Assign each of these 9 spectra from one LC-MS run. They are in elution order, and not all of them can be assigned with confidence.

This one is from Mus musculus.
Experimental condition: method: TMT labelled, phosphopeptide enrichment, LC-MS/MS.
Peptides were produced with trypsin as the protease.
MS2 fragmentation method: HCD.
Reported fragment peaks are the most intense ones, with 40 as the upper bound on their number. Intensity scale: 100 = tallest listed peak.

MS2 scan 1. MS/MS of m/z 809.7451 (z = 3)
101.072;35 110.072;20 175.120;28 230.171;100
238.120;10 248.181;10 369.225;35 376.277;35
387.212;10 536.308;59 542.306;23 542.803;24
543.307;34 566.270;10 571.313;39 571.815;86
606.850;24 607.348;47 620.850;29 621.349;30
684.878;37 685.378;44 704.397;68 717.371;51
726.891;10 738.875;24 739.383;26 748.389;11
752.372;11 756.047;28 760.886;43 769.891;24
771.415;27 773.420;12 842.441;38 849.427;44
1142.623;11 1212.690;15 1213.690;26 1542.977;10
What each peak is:
* 376.28 = y(1) +K(tmt)
* 536.31 = y(2) +C(cam)
* 607.35 = y(3) +A
* 704.40 = y(4) +P
* 542.80 = b(8)++
* 571.31 = b(9)++ +G
* 620.85 = b(10)++ +V
* 684.88 = b(11)++ +Q
* 773.42 = y(5)-H3PO4
* 387.21 = y(5)-H3PO4++
* 726.89 = b(12)-NH3++
* 101.07 = Imm-Q
* 230.17 = tag ion
* 621.35 = b(10)++ isotope
* 685.38 = b(11)++ isotope
Assignment: (tmt)-RGPEVTSQGVQTSS(ph)PAC(cam)K(tmt)
P(correct): 0.90
Also possible: (tmt)-RGPEVTSQGVQTS(ph)SPAC(cam)K(tmt) [0.05]
Too few site-determining ions to place the modification firmly.

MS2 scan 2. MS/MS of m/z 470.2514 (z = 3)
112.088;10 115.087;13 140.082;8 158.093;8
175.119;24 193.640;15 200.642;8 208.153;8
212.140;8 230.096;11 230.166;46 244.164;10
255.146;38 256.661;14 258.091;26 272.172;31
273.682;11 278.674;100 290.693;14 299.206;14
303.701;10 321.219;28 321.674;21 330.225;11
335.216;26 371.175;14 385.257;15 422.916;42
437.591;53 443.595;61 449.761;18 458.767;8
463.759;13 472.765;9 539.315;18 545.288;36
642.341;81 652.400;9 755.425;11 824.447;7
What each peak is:
* 175.12 = y(1) +R
* 272.17 = y(2) +P
* 385.26 = y(3) +I
* 545.29 = y(4) +C(cam)
* 642.34 = y(5) +P
* 321.67 = y(5)++
* 755.43 = y(6) +L
* 193.64 = b(1)++ +(tmt)-R
* 244.16 = b(2)++ +T
* 158.09 = y(1)-NH3
* 255.15 = y(2)-NH3
* 824.45 = y(7)-H3PO4
* 278.67 = b(3)-H3PO4++
* 335.22 = b(4)-H3PO4++
* 463.76 = b(6)-H3PO4++
* 437.59 = prec-H3PO4+++
* 230.10 = internal-PC(cam)-CO
* 258.09 = internal-PC(cam)
* 371.18 = internal-LPC(cam)
* 112.09 = Imm-R-NH3
Assignment: (tmt)-RTS(ph)LPC(cam)IPR
P(correct): 0.95

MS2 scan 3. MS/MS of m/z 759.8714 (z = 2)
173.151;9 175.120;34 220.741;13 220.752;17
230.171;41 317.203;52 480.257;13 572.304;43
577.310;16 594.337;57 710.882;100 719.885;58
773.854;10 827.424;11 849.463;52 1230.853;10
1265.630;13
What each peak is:
* 175.12 = y(1) +R
* 594.34 = y(5)
* 849.46 = y(8) +PSA
* 317.20 = b(1) +(tmt)-S
* 480.26 = y(4)-NH3
* 577.31 = y(5)-NH3
* 572.30 = b(3)-H3PO4
* 827.42 = b(6)-H3PO4
* 710.88 = prec-H3PO4++
* 230.17 = tag ion
Assignment: (tmt)-SWS(ph)PSAPPPQR
P(correct): 0.90

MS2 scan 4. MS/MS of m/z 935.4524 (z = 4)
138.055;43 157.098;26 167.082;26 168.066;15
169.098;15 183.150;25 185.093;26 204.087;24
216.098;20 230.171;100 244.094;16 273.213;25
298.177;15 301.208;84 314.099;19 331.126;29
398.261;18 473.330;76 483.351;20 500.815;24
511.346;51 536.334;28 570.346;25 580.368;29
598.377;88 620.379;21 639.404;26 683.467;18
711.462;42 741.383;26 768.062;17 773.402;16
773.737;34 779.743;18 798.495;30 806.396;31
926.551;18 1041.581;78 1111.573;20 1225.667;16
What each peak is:
* 473.33 = y(2) +PK(tmt)
* 301.21 = b(1) +(tmt)-A
* 398.26 = b(2) +P
* 511.35 = b(3) +I
* 598.38 = b(4) +S
* 711.46 = b(5) +L
* 798.50 = b(6) +S
* 926.55 = b(7) +Q
* 1041.58 = b(8) +D
* 1225.67 = b(10) +PS
* 639.40 = y(4)-H3PO4
* 580.37 = b(4)-H2O
* 273.21 = a(1)
* 483.35 = a(3)
* 683.47 = a(5)
* 157.10 = internal-PS-CO
* 167.08 = internal-PS-H2O
* 185.09 = internal-PS
* 216.10 = internal-SQ
* 244.09 = internal-QD
* 298.18 = internal-PIS
* 331.13 = internal-SQD
* 230.17 = tag ion
Assignment: (tmt)-APISLSQDPSPPLNGSTTSC(cam)GPDRRT(ph)PS(ph)PK(tmt)
P(correct): 0.30
Also possible: (tmt)-APISLSQDPSPPLNGS(ph)TTSC(cam)GPDRRTPS(ph)PK(tmt) [0.15]; (tmt)-APISLSQDPSPPLNGSTTS(ph)C(cam)GPDRRTPS(ph)PK(tmt) [0.15]; (tmt)-APISLSQDPSPPLNGSTT(ph)SC(cam)GPDRRTPS(ph)PK(tmt) [0.10]
Too few site-determining ions to place the modification firmly.

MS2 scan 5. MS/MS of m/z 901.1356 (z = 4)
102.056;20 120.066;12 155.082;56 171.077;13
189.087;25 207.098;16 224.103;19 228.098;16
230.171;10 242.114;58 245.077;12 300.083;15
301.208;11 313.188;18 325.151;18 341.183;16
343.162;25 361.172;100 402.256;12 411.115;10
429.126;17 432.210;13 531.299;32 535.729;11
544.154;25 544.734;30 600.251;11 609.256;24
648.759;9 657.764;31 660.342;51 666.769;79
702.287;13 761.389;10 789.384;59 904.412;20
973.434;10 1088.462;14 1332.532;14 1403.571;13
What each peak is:
* 120.07 = y(1) +T
* 207.10 = y(2) +S
* 361.17 = y(4) +PG
* 432.21 = y(5) +A
* 301.21 = b(1) +(tmt)-A
* 402.26 = b(2) +T
* 531.30 = b(3) +E
* 660.34 = b(4) +E
* 789.38 = b(5) +E
* 904.41 = b(6) +D
* 102.06 = y(1)-H2O
* 189.09 = y(2)-H2O
* 343.16 = y(4)-H2O
* 973.43 = b(7)-H3PO4
* 1088.46 = b(8)-H3PO4
* 1332.53 = b(10)-H3PO4
* 1403.57 = b(11)-H3PO4
* 761.39 = a(5)
* 155.08 = internal-PG
* 224.10 = internal-PSG-H2O
* 242.11 = internal-PSG
* 245.08 = internal-ED
* 341.18 = internal-PSGV
* 230.17 = tag ion
Assignment: (tmt)-ATEEEDS(ph)DEDAVLAPSGVTGAGTGDEGDGQAPGST
P(correct): 0.90

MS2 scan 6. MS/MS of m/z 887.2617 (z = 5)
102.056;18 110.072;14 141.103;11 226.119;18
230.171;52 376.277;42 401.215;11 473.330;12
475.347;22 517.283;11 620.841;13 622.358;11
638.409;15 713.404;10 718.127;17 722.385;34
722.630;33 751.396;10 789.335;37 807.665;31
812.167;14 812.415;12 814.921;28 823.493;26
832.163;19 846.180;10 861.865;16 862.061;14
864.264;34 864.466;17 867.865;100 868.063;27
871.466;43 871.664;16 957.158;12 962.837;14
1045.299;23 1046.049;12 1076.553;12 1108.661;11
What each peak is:
* 376.28 = y(1) +K(tmt)
* 475.35 = y(2) +V
* 638.41 = y(3) +Y
* 823.49 = y(5) +GQ
* 1108.66 = y(8) +ATI
* 517.28 = b(3) +(tmt)-ESA
* 713.40 = b(5) +PV
* 620.84 = b(9)++
* 814.92 = b(13)++
* 871.47 = b(14)++ +L
* 751.40 = b(19)+++
* 226.12 = internal-PGA
* 102.06 = Imm-E
* 230.17 = tag ion
Assignment: (tmt)-ESAPVIREEATSELPGAERPGRPASS(ph)PQDATIGQYVK(tmt)
P(correct): 0.70
Also possible: (tmt)-ESAPVIREEATSELPGAERPGRPAS(ph)SPQDATIGQYVK(tmt) [0.15]
Too few site-determining ions to place the modification firmly.

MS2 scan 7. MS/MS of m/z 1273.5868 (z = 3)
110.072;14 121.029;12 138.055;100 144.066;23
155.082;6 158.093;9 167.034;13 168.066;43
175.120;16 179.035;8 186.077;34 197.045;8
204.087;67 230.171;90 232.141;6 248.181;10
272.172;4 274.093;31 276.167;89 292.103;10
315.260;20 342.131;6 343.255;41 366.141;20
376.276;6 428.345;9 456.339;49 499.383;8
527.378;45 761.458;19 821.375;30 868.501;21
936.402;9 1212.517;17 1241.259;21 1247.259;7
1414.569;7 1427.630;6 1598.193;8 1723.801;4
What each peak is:
* 175.12 = y(1) +R
* 276.17 = y(2) +T
* 821.38 = y(8)
* 936.40 = y(9) +D
* 1212.52 = y(11) +FE
* 1414.57 = y(13) +SD
* 343.26 = b(1) +(tmt)-L
* 456.34 = b(2) +L
* 527.38 = b(3) +A
* 868.50 = b(6) +PED
* 158.09 = y(1)-NH3
* 761.46 = b(10)-H3PO4++
* 315.26 = a(1)
* 428.35 = a(2)
* 499.38 = a(3)
* 342.13 = internal-PED
* 110.07 = Imm-H
* 230.17 = tag ion
Assignment: (tmt)-LLAPEDVK(tmt)QS(ph)PDEFC(cam)HSDFEDASQGSDTR
P(correct): 0.90

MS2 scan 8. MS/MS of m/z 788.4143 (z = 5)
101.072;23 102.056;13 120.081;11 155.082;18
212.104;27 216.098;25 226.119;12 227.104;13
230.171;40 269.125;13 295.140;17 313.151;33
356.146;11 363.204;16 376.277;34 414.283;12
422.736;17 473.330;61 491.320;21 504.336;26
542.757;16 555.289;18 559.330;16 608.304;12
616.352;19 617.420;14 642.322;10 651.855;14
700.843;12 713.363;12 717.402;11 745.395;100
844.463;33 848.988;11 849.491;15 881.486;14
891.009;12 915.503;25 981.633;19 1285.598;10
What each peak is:
* 376.28 = y(1) +K(tmt)
* 473.33 = y(2) +P
* 559.33 = b(3) +(tmt)-SLE
* 616.35 = b(4) +G
* 745.40 = b(5) +E
* 844.46 = b(6) +V
* 915.50 = b(7) +A
* 717.40 = a(5)
* 295.14 = internal-PNT-H2O
* 313.15 = internal-PNT
* 101.07 = Imm-Q
* 102.06 = Imm-E
* 230.17 = tag ion
Assignment: (tmt)-SLEGEVASQVPNTLNEVT(ph)PEK(tmt)LDM(ox)TNNPK(tmt)
P(correct): 0.35
Also possible: (tmt)-SLEGEVAS(ph)QVPNTLNEVTPEK(tmt)LDM(ox)TNNPK(tmt) [0.30]; (tmt)-SLEGEVASQVPNTLNEVTPEK(tmt)LDM(ox)T(ph)NNPK(tmt) [0.10]; (tmt)-SLEGEVASQVPNT(ph)LNEVTPEK(tmt)LDM(ox)TNNPK(tmt) [0.10]
Too few site-determining ions to place the modification firmly.

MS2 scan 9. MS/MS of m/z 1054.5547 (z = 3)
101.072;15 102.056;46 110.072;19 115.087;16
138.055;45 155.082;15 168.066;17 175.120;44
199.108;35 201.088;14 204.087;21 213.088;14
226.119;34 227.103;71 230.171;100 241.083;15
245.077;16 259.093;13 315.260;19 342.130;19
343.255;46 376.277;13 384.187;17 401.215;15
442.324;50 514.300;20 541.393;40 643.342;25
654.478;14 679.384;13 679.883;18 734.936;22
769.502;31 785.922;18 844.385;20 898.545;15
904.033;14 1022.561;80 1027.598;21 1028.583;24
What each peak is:
* 175.12 = y(1) +R
* 401.22 = y(3) +PE
* 514.30 = y(4) +L
* 643.34 = y(5) +E
* 679.38 = y(9)++
* 343.26 = b(1) +(tmt)-L
* 442.32 = b(2) +V
* 541.39 = b(3) +V
* 654.48 = b(4) +L
* 769.50 = b(5) +D
* 898.55 = b(6) +E
* 1027.60 = b(7) +E
* 384.19 = y(3)-NH3
* 315.26 = a(1)
* 342.13 = internal-PDE
* 102.06 = Imm-E
* 230.17 = tag ion
* 679.88 = y(9)++ isotope
Assignment: (tmt)-LVVLDEELEGVS(ph)PDELK(tmt)DELPER
P(correct): 0.99